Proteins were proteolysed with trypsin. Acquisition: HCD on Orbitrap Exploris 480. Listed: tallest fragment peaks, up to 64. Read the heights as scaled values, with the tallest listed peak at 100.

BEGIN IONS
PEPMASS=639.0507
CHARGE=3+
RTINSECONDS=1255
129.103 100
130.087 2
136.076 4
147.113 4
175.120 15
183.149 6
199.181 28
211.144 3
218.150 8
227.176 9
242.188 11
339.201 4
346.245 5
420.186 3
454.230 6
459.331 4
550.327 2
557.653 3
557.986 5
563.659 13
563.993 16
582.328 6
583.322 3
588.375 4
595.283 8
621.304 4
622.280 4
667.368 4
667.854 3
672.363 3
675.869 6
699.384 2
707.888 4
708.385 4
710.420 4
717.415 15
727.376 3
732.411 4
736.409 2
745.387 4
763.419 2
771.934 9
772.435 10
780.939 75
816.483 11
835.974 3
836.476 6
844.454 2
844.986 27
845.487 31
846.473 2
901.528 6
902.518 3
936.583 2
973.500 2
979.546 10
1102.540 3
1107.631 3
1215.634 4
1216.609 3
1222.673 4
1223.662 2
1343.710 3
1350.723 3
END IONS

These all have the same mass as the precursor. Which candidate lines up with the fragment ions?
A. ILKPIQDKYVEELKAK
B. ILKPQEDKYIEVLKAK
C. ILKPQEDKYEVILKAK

Final answer: A, ILKPIQDKYVEELKAK. Matched b and y fragment ions: 19 for A, 9 for B and 11 for C.

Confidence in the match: 0.99
Fragment matches:
129.103,y_1-H2O
130.087,y_1-NH3
136.076,immonium Y
147.113,y_1
183.149,int. PI-CO
199.181,a_2
211.144,int. PI
218.150,y_2
227.176,b_2
242.188,int. LK
339.201,int. PIQ
346.245,y_3
454.230,int. PIQD
459.331,y_4
550.327,b_9++
563.659,y_14+++
563.993,y_14+++ iso1
582.328,int. PIQDK
588.375,y_5
675.869,y_11++
717.415,y_6
732.411,y_12++
745.387,int. PIQDKY
771.934,y_13-H2O++
772.435,y_13-H2O++ iso1
780.939,y_13++
816.483,y_7
835.974,y_14-H2O++
836.476,y_14-NH3++
844.986,y_14++
845.487,y_14++ iso1
901.528,y_15++
936.583,b_8
979.546,y_8
1107.631,y_9
1222.673,y_10
1350.723,y_11